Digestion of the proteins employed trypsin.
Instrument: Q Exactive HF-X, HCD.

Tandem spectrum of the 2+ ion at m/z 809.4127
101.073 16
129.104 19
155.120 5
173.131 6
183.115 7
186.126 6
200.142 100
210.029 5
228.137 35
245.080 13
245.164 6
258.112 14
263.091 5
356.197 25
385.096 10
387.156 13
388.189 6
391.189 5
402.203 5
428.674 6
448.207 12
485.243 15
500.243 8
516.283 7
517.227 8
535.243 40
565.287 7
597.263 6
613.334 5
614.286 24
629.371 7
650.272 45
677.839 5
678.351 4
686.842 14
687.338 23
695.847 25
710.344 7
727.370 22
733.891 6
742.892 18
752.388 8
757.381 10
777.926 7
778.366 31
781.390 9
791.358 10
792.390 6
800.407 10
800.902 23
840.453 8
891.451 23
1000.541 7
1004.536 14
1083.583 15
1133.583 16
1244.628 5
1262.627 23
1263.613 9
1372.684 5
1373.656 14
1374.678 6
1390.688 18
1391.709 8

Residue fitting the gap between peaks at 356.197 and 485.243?
The gap comes to 129.046. The residue that fits is glutamate (E), residue mass 129.043.

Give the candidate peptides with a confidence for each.
NIQEEIIKN(deam)SGKED - very strong, 99%

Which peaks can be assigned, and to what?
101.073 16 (immonium Q)
129.104 19 (?)
155.120 5 (?)
173.131 6 (?)
183.115 7 (?)
186.126 6 (GK internal)
200.142 100 (a2)
210.029 5 (?)
228.137 35 (b2)
245.080 13 (y2-H2O)
245.164 6 (?)
258.112 14 (QE internal)
263.091 5 (y2)
356.197 25 (b3)
385.096 10 (?)
387.156 13 (QEE internal)
388.189 6 (KN(deam)SG internal)
391.189 5 (y3)
402.203 5 (SGKE internal)
428.674 6 (?)
448.207 12 (y4)
485.243 15 (b4)
500.243 8 (IQEE internal)
516.283 7 (?)
517.227 8 (y5-H2O)
535.243 40 (y5)
565.287 7 (?)
597.263 6 (b5-NH3)
613.334 5 (?)
614.286 24 (b5)
629.371 7 (?)
650.272 45 (y6)
677.839 5 (?)
678.351 4 (?)
686.842 14 (y12-H2O^2)
687.338 23 (y12-NH3^2)
695.847 25 (y12^2)
710.344 7 (b6-NH3)
727.370 22 (b6)
733.891 6 (b13-H2O^2)
742.892 18 (b13^2)
752.388 8 (y13^2)
757.381 10 (?)
777.926 7 (?)
778.366 31 (y7)
781.390 9 (?)
791.358 10 (?)
792.390 6 (?)
800.407 10 (precursor-H2O^2)
800.902 23 (precursor-NH3^2)
840.453 8 (b7)
891.451 23 (y8)
1000.541 7 (?)
1004.536 14 (y9)
1083.583 15 (b9)
1133.583 16 (y10)
1244.628 5 (y11-H2O)
1262.627 23 (y11)
1263.613 9 (?)
1372.684 5 (y12-H2O)
1373.656 14 (y12-NH3)
1374.678 6 (?)
1390.688 18 (y12)
1391.709 8 (?)

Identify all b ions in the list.
b2, b3, b4, b5, b6, b7, b9 and b13.

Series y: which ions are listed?
y2, y3, y4, y5, y6, y7, y8, y9, y10, y11, y12 and y13.

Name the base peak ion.
m/z 200.142 corresponds to a2, i.e. the first 2 residues (NI), charge 1+, minus CO.

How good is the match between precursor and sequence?
Referenced to the computed m/z of 809.4019, the error is +13.3 ppm.